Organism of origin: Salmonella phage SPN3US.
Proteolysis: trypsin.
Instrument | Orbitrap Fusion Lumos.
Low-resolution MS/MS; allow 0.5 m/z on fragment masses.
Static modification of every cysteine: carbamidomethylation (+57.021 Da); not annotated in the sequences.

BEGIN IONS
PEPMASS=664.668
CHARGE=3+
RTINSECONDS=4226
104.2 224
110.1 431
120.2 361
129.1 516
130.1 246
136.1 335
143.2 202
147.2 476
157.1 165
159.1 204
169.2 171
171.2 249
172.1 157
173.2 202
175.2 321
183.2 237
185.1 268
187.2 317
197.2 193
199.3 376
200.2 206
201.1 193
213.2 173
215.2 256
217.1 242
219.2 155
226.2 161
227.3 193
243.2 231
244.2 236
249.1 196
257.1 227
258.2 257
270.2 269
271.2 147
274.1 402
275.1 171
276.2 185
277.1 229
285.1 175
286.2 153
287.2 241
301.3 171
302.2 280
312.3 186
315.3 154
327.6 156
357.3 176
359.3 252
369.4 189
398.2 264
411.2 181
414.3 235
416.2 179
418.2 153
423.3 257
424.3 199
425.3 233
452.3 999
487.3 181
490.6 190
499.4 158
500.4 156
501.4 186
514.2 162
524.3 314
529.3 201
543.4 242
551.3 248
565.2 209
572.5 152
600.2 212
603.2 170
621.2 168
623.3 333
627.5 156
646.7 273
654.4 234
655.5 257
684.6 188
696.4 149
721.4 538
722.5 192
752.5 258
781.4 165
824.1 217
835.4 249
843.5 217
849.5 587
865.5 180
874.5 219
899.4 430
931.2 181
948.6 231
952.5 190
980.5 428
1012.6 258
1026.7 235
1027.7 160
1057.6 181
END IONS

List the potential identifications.
RPVVPGDQMIM[Oxidation]EVTFEK
ID confidence: 99%

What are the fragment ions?
* 147.2 = y1
* 276.2 = y2
* 423.3 = y3
* 524.3 = y4
* 623.3 = y5
* 752.5 = y6
* 899.4 = y7
* 1012.6 = y8
* 572.5 = y9 2+
* 452.3 = b4
* 721.4 = b7
* 849.5 = b8
* 425.3 = b8 2+
* 980.5 = b9
* 258.2 = y2-H2O
* 226.2 = a2
* 129.1 = y1-H2O or a1
* 104.2 = Imm-M
* 120.2 = Imm-F

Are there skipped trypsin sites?
Missed cleavages: none.